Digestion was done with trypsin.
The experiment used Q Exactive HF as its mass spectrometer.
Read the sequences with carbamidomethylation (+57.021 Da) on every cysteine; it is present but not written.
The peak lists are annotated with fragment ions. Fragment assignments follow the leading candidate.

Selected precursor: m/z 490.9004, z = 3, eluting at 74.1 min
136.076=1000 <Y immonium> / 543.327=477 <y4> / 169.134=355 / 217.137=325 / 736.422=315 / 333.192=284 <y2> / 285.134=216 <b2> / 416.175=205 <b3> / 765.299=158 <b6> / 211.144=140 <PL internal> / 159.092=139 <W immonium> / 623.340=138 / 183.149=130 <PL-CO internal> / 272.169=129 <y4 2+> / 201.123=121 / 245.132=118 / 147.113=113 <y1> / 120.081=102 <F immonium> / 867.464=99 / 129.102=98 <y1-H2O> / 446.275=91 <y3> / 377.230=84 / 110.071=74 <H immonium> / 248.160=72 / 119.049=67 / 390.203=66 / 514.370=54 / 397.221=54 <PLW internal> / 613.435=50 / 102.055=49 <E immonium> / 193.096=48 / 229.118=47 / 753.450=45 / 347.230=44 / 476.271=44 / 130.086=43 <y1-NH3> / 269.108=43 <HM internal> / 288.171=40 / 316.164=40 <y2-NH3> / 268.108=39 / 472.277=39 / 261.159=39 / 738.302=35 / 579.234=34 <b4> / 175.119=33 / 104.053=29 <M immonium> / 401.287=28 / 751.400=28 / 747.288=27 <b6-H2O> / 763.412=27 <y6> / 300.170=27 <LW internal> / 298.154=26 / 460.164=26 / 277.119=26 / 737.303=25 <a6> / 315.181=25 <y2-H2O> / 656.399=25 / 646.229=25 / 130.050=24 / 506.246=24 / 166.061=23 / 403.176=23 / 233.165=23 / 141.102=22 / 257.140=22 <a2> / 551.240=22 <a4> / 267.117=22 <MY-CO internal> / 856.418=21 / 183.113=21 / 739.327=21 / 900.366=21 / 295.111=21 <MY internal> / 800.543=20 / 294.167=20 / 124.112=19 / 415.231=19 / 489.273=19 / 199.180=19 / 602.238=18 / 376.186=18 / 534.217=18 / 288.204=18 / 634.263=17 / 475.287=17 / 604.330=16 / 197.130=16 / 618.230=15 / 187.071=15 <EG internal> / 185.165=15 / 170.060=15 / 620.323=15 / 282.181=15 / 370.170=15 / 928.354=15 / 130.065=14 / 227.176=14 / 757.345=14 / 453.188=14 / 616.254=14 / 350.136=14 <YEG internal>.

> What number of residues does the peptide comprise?
Its length is 11 residues.

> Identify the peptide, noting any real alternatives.
* FHMYEGYPLWK (confident)

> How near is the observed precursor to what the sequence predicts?
The calculated m/z is 490.9007, so the error is -0.6 ppm.